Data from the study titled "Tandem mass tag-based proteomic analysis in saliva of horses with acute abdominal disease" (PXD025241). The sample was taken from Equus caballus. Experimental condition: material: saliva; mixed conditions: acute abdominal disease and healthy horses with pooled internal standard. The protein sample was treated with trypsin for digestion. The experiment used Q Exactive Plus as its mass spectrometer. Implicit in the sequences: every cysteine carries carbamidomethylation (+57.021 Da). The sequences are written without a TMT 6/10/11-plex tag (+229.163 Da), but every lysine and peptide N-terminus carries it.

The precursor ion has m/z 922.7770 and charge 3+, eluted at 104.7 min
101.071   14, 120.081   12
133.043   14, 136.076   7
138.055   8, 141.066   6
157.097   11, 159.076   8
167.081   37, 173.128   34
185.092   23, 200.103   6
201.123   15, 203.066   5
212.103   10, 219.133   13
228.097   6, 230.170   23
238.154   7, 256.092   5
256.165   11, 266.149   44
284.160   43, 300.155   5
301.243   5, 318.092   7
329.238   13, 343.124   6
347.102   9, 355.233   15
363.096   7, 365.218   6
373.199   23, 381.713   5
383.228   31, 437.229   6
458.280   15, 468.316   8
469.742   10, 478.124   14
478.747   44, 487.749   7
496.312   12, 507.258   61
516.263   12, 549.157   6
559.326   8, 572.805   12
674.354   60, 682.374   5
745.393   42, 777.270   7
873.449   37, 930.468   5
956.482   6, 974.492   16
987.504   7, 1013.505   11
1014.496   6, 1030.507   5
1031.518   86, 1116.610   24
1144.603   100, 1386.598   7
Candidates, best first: {"VETDAQTGLPSVVLGECSDDSASIS": "high, 90%"}
Modifications: only the fixed ones | Monoisotopic mass: 2765.3116 Da | Share of listed intensity explained: 60% | Cleavages seen: 10 of 24 | Specificity: one end was not made by the enzyme | Residues the ladder does not order: P10-S23, I24-S25
Explained peaks: 101.071: imm. Q | 133.043: imm. C(cam) | 201.123: y2-H2O | 219.133: y2 | 230.170: cleaved tag | 266.149: int PSV-H2O | 284.160: int PSV | 300.155: int LGE | 301.243: a1 | 318.092: int SDD | 329.238: b1 | 347.102: int GEC | 363.096: int CSD | 383.228: int PSVV | 458.280: b2 | 478.124: int CSDD | 496.312: int PSVVL | 559.326: b3 | 674.354: b4 | 745.393: b5 | 873.449: b6 | 956.482: b7-H2O | 974.492: b7 | 1013.505: b8-H2O | 1014.496: b8-NH3 | 1031.518: b8 | 1116.610: a9 | 1144.603: b9